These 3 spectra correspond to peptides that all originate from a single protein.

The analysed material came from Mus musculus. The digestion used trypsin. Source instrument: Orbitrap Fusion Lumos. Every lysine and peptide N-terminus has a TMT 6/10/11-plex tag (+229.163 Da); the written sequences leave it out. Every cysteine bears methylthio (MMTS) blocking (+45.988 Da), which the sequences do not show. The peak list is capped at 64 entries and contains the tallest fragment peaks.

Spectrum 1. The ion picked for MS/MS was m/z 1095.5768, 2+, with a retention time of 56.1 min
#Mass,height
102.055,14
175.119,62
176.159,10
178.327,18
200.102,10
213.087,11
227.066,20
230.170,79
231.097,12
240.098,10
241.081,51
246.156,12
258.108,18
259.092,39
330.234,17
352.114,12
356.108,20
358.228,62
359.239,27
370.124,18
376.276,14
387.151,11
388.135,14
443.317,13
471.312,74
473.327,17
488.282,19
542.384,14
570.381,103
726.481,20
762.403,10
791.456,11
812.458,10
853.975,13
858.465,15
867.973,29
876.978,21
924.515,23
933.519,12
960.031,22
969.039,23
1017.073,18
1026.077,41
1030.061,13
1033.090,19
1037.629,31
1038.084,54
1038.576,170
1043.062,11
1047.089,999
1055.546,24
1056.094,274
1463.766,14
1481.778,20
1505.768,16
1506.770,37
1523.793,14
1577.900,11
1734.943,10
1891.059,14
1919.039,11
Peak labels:
102.06 immonium E
175.12 y1
230.17 intact tag
246.16 y2
330.23 a1
358.23 b1
359.24 y3
443.32 a2
471.31 b2
488.28 y4
542.38 a3
570.38 b3
858.47 y7
867.97 y15-H3PO4²⁺
1037.63 b7
1055.55 y9-H3PO4
1734.94 y15-H3PO4
Peptide candidates:
  QLVPVRDQS[Phospho]LQEELAR	0.99

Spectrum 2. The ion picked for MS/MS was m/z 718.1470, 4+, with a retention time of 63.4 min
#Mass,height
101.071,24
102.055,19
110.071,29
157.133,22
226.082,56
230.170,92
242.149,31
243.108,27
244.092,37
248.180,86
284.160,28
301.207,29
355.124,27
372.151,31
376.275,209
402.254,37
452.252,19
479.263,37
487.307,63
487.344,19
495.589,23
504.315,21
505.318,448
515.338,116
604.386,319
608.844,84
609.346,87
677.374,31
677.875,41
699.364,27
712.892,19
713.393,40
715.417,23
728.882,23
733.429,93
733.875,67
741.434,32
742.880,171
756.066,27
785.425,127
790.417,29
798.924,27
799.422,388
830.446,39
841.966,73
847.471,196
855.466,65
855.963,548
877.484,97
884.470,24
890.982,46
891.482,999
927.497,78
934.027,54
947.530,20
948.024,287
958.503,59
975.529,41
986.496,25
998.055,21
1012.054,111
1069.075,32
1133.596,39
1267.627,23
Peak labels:
101.07 immonium Q
102.06 immonium E
226.08 NE-H2O internal
230.17 intact tag
242.15 IQ internal
243.11 QN internal
244.09 NE internal
301.21 b1
372.15 QNE internal
376.28 y1
402.25 b2
479.26 y6-H2O²⁺
487.31 y2-H2O
487.34 a3
505.32 y2
515.34 b3
604.39 y3
699.36 b11²⁺
715.42 y4-H2O
733.43 y4
733.88 b12-H2O²⁺
741.43 b5
742.88 b12²⁺
790.42 b13-H2O²⁺
799.42 b13²⁺
830.45 y5-NH3
847.47 y5
855.96 b14²⁺
891.48 b15²⁺
927.50 b7
948.02 b16²⁺
958.50 y6-NH3
975.53 y6
1012.05 b17²⁺
1069.08 b18²⁺
1133.60 b19²⁺
Peptide candidates:
  ATLPEADGERQSILAIQNEVEK	0.99

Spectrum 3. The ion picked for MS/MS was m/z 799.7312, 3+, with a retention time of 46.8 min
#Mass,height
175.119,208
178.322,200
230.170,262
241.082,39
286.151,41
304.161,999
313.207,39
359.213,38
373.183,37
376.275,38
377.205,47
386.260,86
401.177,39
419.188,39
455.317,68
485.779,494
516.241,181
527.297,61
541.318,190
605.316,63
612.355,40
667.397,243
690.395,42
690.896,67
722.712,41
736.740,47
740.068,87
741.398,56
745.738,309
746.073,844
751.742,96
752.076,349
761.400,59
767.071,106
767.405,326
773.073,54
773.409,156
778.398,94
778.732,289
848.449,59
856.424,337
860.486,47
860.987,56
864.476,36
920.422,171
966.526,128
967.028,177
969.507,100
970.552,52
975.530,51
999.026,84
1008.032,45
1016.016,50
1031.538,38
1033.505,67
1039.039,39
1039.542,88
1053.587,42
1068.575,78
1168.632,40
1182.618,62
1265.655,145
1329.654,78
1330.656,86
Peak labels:
175.12 y1
230.17 intact tag
286.15 y2-H2O
304.16 y2
377.21 b1
401.18 y3-H2O
419.19 y3
485.78 y6²⁺
516.24 y4
527.30 y7-H3PO4²⁺
541.32 b3-CH4SO
605.32 b3
612.36 b4-CH4SO
667.40 PKPD internal
690.40 y10-H3PO4²⁺
690.90 y10-H3PO4²⁺+i
741.40 b5-CH4SO
767.07 prec-H3PO4³⁺
778.40 prec-CH4SO³⁺
856.42 b6-CH4SO
920.42 b6
969.51 b7-CH4SO
970.55 y6
1033.51 b7
1053.59 y7-H3PO4
1068.58 b8-CH4SO
1182.62 b9-CH4SO
1329.65 b10-H3PO4
1330.66 b10-H3PO4+i
Peptide candidates:
  M[Oxidation]LDAEDIVNT[Phospho]PKPDER	0.99

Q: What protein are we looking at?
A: Alpha-actinin-2 (Actn2, Q9JI91).

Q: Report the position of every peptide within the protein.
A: MLDAEDIVNTPKPDER (228-243), ATLPEADGERQSILAIQNEVEK (563-584), QLVPVRDQSLQEELAR (616-631).

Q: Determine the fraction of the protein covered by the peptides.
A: The peptides include 54 of the 894 residues of the protein (6%).